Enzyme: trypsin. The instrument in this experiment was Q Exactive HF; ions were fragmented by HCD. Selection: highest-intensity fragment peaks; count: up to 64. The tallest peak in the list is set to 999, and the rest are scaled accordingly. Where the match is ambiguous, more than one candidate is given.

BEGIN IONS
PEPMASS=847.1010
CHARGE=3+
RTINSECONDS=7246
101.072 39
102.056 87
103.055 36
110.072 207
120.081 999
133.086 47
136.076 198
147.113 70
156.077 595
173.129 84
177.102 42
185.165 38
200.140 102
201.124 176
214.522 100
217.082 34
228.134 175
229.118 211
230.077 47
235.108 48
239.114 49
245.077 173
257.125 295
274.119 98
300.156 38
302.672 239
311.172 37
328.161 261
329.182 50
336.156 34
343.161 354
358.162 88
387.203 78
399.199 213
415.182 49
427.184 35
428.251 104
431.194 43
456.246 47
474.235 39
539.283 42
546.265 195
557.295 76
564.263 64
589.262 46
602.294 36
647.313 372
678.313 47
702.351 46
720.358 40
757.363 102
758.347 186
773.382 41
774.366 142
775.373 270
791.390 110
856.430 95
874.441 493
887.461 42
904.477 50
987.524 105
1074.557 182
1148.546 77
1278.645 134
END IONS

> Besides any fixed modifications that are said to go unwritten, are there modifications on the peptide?
No, nothing to report.

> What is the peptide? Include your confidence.
- IDNLTYAIDEIGFSIVQTFAATH (prob. 99%)

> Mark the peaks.
101.072 (imm. Q) | 102.056 (imm. E) | 110.072 (imm. H) | 120.081 (imm. F) | 136.076 (imm. Y) | 156.077 (y1) | 200.140 (internal NL-CO) | 201.124 (a2) | 217.082 (internal DE-CO) | 228.134 (internal NL) | 229.118 (b2) | 230.077 (internal DN) | 235.108 (internal YA) | 239.114 (y2-H2O) | 245.077 (internal DE) | 257.125 (y2) | 300.156 (internal AID) | 311.172 (internal NLT-H2O) | 328.161 (y3) | 329.182 (internal NLT) | 336.156 (internal TYA) | 343.161 (b3) | 358.162 (internal IDE) | 399.199 (y4) | 415.182 (internal DEIG) | 428.251 (a4) | 456.246 (b4) | 539.283 (b5-H2O) | 546.265 (y5) | 557.295 (b5) | 647.313 (y6) | 702.351 (b6-H2O) | 720.358 (b6) | 757.363 (y7-H2O) | 758.347 (y7-NH3) | 773.382 (b7-H2O) | 774.366 (b7-NH3) | 775.373 (y7) | 791.390 (b7) | 856.430 (y8-H2O) | 874.441 (y8) | 904.477 (b8) | 987.524 (y9) | 1074.557 (y10) | 1148.546 (b10) | 1278.645 (y12)

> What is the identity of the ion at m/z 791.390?
It is b7 at m/z 791.390: the first 7 residues (IDNLTYA), charge 1+.

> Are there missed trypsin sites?
Missed cleavages: none.

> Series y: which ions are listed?
y1, y2, y3, y4, y5, y6, y7, y8, y9, y10 and y12.

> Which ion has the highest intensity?
The ion observed at m/z 120.081 is imm. F. It represents the immonium ion of phenylalanine.